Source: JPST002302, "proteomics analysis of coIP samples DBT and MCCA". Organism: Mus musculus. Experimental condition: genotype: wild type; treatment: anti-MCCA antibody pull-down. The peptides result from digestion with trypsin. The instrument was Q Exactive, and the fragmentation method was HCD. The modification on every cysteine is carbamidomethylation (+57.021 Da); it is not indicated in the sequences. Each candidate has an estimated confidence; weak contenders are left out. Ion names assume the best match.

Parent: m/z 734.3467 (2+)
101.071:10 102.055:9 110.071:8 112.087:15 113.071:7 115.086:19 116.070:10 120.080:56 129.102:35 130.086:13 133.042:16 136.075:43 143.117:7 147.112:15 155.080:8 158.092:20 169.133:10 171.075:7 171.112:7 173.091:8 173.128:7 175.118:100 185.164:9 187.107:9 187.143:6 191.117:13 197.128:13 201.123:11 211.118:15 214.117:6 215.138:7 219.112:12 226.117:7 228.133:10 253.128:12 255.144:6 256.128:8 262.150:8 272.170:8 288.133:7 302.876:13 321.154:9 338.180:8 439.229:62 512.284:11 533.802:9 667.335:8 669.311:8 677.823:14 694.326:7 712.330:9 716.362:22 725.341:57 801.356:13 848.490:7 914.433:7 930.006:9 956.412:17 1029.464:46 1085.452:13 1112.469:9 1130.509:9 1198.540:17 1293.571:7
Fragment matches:
| m/z | ion |
|---|---|
| 102.055 | E immonium |
| 112.087 | R-NH3 immonium |
| 133.042 | C(cam) immonium |
| 136.075 | Y immonium |
| 158.092 | y1-NH3 |
| 175.118 | y1 |
| 253.128 | b2-NH3 |
| 321.154 | y2-NH3 |
| 338.180 | y2 |
| 439.229 | y3 |
| 512.284 | b4 |
| 667.335 | y5 |
| 669.311 | y10-NH3++ |
| 677.823 | y10++ |
| 725.341 | precursor-H2O++ |
| 801.356 | b6 |
| 914.433 | b7 |
| 956.412 | y7 |
| 1029.464 | b8 |
| 1085.452 | y8 |
| 1130.509 | b9 |
| 1198.540 | y9 |
| 1293.571 | b10 |
Best match: (+42.01)-ARLECEIDTYR (0.75) or anything else (0.25)